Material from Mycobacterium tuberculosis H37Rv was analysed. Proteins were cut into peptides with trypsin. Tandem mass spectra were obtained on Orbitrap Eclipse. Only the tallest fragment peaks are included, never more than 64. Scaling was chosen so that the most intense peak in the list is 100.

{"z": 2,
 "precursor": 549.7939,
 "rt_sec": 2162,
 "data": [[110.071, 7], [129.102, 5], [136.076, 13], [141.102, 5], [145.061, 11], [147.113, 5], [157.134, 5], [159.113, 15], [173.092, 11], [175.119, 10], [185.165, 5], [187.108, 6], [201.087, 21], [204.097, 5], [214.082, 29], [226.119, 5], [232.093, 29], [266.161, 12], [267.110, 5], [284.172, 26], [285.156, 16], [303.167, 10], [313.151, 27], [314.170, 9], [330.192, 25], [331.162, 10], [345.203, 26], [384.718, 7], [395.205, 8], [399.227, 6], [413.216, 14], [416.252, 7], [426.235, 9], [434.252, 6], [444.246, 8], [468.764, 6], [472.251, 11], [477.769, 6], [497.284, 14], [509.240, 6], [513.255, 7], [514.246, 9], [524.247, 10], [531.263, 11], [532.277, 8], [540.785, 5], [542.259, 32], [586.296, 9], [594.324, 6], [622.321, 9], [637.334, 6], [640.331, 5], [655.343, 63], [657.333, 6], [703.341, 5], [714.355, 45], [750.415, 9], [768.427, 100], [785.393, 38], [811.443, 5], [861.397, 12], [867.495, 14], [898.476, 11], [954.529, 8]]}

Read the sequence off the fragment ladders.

The uncharged mass of the precursor at m/z 549.7939 (2+) is 1097.573 Da.

y fragments, read from the C-terminus, starting with one water and one proton (19.018):
y1 147.113: +128.095 = K
y2 284.172: +137.059 = H
y3 413.216: +129.044 = E
y4 542.259: +129.043 = E
y5 655.343: +113.084 = L/I
y6 768.427: +113.084 = L/I
y7 867.495: +99.068 = V
y8 954.529: +87.034 = S
The last y ion falls 144.05 short of MH+, which corresponds to a gap consistent with G + S

From the N-terminus, the b series, with one proton (1.007) as its origin:
b2 145.061: +144.054 = a gap consistent with G + S
b3 232.093: +87.032 = S
b4 331.162: +99.069 = V
b5 444.246: +113.084 = L/I

That gives [gap 144.054]SVLLEEHK; these steps do not settle the rest. I and L are not distinguished.

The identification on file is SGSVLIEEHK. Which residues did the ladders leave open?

SG weighs 144.053, for the gap of 144.054.
Peptide mass: 1097.572 Da (calculated).

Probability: 0.99
Matched peaks: 147.113 [y1], 284.172 [y2], 413.216 [y3], 542.259 [y4], 655.343 [y5], 768.427 [y6], 384.718 [y6 2+], 867.495 [y7], 434.252 [y7 2+], 954.529 [y8], 477.769 [y8 2+], 145.061 [b2], 232.093 [b3], 331.162 [b4], 444.246 [b5], 129.102 [y1-H2O], 266.161 [y2-H2O], 395.205 [y3-H2O], 524.247 [y4-H2O], 637.334 [y5-H2O], 750.415 [y6-H2O], 468.764 [y8-H2O 2+], 214.082 [b3-H2O], 313.151 [b4-H2O], 426.235 [b5-H2O], 204.097 [a3], 303.167 [a4], 416.252 [a5], 540.785 [parent-H2O 2+], 159.113 [int(SV-CO)], 187.108 [int(SV)], 267.110 [int(EH)], 509.240 [int(IEEH)], 110.071 [immonium H]
Probable co-eluting peptide: AELAGANPAER [z=2] - 175.119 [y1], 201.087 [b2], 314.170 [b3], 472.251 [y4], 586.296 [y5], 657.333 [y6], 714.355 [y7], 785.393 [y8], 898.476 [y9]